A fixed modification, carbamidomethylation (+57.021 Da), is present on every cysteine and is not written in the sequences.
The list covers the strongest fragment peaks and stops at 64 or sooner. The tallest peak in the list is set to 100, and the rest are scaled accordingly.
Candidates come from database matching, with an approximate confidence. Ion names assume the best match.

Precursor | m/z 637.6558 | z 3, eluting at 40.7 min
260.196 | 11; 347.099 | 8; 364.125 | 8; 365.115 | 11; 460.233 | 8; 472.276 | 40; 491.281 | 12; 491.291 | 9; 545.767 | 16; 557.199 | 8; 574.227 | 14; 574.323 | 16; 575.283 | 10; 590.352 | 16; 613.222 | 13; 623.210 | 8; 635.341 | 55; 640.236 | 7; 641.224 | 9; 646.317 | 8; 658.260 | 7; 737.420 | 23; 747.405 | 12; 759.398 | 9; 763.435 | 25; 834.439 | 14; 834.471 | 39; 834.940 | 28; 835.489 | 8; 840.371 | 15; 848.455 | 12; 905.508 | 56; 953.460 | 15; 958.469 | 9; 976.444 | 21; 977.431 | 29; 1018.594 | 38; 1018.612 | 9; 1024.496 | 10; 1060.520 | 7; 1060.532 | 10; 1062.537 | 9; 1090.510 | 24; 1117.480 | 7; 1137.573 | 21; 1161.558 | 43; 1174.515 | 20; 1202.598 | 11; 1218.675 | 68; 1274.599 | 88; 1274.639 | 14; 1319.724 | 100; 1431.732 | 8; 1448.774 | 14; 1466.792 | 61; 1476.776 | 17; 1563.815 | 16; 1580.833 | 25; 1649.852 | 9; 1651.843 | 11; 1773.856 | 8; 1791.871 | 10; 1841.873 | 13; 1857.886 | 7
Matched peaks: 260.196 = y2 +IK | 472.276 = y4 +PD | 635.341 = y5 +Y | 763.435 = y6 +K | 834.471 = y7 +A | 905.508 = y8 +A | 1018.594 = y9 +L | 574.323 = y10++ +E | 1218.675 = y11 +A | 1319.724 = y12 +T | 1466.792 = y13 +F | 1580.833 = y14 +N | 834.439 = y15++ +S | 1448.774 = y13-H2O | 1563.815 = y14-NH3 | 1649.852 = y15-H2O | 574.227 = b5-H2O | 834.940 = y15++ isotope
Suggested sequence: ENSNFTAELAAKYPDIK [99%]
Monoisotopic mass: 1909.9422 Da
Intensity explained: 49%
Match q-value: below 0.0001
Measured neutral mass: 1909.946 Da

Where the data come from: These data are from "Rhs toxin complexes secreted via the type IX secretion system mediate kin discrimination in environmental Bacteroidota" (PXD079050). This sample is of Chryseobacterium nematophagum origin. Conditions of this sample: material: culture supernatant (secreted proteins); genotype: wild type; time: overnight culture; extract: TCA precipitation. For digestion, trypsin was used. The experiment used timsTOF HT as its mass spectrometer.